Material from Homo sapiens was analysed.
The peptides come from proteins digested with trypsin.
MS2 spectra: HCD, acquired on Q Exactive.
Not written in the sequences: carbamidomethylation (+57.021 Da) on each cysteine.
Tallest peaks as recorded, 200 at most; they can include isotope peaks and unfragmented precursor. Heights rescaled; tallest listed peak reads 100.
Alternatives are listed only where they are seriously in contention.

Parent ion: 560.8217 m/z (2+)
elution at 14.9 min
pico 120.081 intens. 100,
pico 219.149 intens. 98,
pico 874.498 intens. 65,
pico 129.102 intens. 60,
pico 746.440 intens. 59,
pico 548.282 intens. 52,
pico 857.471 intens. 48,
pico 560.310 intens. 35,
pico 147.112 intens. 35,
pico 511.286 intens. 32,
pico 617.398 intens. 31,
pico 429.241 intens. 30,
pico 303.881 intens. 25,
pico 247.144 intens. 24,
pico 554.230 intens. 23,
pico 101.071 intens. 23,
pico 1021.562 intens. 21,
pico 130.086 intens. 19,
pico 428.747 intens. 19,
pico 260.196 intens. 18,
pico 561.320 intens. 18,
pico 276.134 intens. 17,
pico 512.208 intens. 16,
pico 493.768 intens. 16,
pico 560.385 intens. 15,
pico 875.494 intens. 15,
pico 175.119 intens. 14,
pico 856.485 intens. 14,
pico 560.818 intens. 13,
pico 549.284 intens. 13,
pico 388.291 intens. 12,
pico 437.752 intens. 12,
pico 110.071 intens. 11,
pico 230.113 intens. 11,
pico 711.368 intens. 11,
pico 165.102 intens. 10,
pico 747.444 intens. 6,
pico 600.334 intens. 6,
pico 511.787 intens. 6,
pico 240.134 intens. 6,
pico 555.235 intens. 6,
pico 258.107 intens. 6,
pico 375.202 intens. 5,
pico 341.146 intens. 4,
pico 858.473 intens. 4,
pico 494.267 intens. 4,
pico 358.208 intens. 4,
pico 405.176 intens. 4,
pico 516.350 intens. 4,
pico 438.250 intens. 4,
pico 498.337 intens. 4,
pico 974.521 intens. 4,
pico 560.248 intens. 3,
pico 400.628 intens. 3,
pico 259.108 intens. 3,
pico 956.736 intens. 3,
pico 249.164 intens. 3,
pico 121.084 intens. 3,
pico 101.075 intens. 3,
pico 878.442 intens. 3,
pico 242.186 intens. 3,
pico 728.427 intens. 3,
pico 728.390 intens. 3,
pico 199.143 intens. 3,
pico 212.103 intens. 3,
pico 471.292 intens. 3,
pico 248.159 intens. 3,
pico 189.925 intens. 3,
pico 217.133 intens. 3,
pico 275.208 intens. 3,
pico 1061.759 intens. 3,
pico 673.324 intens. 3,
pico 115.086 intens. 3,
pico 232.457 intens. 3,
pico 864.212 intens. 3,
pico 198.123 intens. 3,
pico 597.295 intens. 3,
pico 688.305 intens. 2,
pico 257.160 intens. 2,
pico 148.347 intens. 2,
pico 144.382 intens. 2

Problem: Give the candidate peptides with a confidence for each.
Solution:
- VFQETQKLK [confident, 99%]

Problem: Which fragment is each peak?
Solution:
101.071	imm(Q)
120.081	imm(F)
121.084	imm(F) 13C
129.102	y(1)-H2O
130.086	y(1)-NH3
147.112	y(1)
212.103	TQ-H2O internal
219.149	a(2)
230.113	TQ internal
242.186	y(2)-H2O
247.144	b(2)
257.160	QK internal
258.107	QE internal
260.196	y(2)
276.134	FQ internal
358.208	TQK internal
375.202	b(3)
388.291	y(3)
405.176	FQE internal
428.747	y(7)-H2O++
429.241	y(7)-NH3++
437.752	y(7)++
438.250	y(7)++ 13C
471.292	TQKL internal
498.337	y(4)-H2O
511.286	y(8)++
511.787	y(8)++ 13C
516.350	y(4)
560.818	precursor++
561.320	precursor++ 13C
617.398	y(5)
728.427	y(6)-H2O
746.440	y(6)
747.444	y(6) 13C
856.485	y(7)-H2O
857.471	y(7)-NH3
858.473	y(7)-NH3 13C
874.498	y(7)
875.494	y(7) 13C
974.521	b(8)
1021.562	y(8)

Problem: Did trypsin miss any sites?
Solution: The number of missed sites is 1: after K7.

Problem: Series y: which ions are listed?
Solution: y1, y2, y3, y4, y5, y6, y7 and y8.

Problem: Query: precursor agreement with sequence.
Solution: The theoretical value, m/z 560.8217, yields a relative error of 0.0 ppm.

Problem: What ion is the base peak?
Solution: m/z 120.081, ion imm(F), the immonium ion of phenylalanine.